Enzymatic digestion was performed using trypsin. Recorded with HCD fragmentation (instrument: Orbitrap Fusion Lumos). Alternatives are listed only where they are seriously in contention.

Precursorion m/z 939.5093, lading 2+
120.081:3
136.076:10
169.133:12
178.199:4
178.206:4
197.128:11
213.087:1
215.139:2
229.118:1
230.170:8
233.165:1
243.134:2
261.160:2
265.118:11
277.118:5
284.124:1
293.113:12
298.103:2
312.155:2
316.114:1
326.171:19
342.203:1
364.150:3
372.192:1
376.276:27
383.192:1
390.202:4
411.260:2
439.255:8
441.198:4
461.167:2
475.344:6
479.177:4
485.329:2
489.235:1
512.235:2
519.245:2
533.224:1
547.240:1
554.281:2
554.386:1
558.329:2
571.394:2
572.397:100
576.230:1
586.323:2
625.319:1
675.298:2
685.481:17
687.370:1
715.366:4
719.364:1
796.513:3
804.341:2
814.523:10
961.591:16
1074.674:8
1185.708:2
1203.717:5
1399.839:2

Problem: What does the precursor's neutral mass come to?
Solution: From (m/z − 1.00728) × 2 we get 1877.004 Da.

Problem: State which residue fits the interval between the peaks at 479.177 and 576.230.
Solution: They sit 97.053 apart, and that matches proline (P) (residue mass 97.053).

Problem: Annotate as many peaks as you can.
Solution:
ion	m/z
y1 +K(+229.16)	376.276
y2 +V	475.344
y3 +P	572.397
y4 +I	685.481
y5 +E	814.523
y6 +F	961.591
y7 +L	1074.674
y8 +E	1203.717
y10 +PV	1399.839
b2 +YE	293.113
b3 +A	364.150
b4 +D	479.177
b5 +P	576.230
b6 +V	675.298
b7 +E	804.341
y3-H2O	554.386
y5-H2O	796.513
y8-H2O	1185.708
b4-H2O	461.167
a2	265.118
PV-CO internal	169.133
PV internal	197.128
DP internal	213.087
EL-CO internal	215.139
VE internal	229.118
LF-CO internal	233.165
EL internal	243.134
LF internal	261.160
FE internal	277.118
ADP internal	284.124
EAD-H2O internal	298.103
DPV internal	312.155
EAD internal	316.114
PVE internal	326.171
VEL internal	342.203
ELF-H2O internal	372.192
ADPV internal	383.192
ELF internal	390.202
PVEL internal	439.255
DPVE internal	441.198
ELFE internal	519.245
PVELF internal	586.323
PVELFE internal	715.366
immonium F	120.081
immonium Y	136.076
tag ion	230.170

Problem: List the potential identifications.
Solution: YEADPVELFEIPVK(+229.16), very strong, 99%

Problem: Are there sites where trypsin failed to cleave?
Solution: No.